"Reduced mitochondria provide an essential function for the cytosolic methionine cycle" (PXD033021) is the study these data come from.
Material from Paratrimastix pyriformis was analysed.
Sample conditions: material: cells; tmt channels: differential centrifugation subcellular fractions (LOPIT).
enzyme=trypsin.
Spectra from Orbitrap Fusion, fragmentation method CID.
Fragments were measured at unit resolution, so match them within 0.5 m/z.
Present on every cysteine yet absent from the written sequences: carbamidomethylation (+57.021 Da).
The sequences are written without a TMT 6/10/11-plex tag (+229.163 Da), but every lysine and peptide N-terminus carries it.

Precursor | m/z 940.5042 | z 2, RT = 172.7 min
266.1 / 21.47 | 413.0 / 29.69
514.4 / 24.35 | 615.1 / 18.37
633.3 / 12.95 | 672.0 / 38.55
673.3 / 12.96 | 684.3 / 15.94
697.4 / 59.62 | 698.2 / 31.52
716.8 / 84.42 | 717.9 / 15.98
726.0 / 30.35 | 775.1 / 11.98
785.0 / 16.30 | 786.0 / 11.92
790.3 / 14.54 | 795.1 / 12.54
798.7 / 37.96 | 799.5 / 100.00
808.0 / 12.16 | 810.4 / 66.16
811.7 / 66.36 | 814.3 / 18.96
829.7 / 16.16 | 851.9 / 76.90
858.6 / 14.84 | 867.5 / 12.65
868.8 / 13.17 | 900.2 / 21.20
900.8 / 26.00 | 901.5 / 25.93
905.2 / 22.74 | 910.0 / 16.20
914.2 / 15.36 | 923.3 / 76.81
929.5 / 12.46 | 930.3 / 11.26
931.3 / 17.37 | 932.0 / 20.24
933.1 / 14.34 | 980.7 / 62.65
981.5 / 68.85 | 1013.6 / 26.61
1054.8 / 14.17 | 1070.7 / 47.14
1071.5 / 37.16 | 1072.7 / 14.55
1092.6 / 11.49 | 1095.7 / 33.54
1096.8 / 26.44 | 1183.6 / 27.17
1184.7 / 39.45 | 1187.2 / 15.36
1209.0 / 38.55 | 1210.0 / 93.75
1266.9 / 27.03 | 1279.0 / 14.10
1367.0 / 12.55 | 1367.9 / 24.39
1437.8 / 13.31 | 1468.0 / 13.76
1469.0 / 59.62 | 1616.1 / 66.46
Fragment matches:
266.1 y2+ +SC
413.0 y3+ +F
514.4 y4+ +T
615.1 y5+ +T
672.0 y6+ +G
1013.6 y9+ +IDL
1070.7 y10+ +G
1183.6 y11+ +I
697.4 b5+
810.4 b6+ +I
867.5 b7+ +G
980.7 b8+ +I
1095.7 b9+ +D
1209.0 b10+ +L
1367.0 b12+ +GT
1468.0 b13+ +T
1071.5 y10+ iso1
1096.8 b9+ iso1
Sequence: ITGPVIGIDLGTTFSC [high]
Mass error: -1.4 ppm | Explained intensity: 30% | Bond coverage: 10 of 15 | Protein: Luminal-binding protein 4 (PAPYR_3039, A0ABQ8UTB7) | Cleavage: one end was not made by the enzyme